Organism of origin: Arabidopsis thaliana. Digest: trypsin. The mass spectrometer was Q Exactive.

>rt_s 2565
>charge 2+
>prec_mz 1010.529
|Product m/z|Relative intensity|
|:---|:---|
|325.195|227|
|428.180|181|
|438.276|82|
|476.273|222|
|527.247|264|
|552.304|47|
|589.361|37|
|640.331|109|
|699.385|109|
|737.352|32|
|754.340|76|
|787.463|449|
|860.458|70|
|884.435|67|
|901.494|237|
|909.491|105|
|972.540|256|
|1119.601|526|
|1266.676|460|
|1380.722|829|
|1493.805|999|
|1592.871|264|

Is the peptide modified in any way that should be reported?
No, there is none to report.

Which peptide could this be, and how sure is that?
SDPQVLNFFANPTITVEK (prob. 99%)

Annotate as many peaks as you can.
y13 = 1493.805; y12 = 1380.722; y10 = 1119.601; y11 = 1266.676; y7 = 787.463; b5 = 527.247; y14 = 1592.871; y9 = 972.540; y8 = 901.494; y4 = 476.273; b4 = 428.180; internal-PQVLNF = 699.385; b6 = 640.331; y16²⁺ = 909.491; internal-PQVL = 438.276; y5 = 589.361; b7-NH3 = 737.352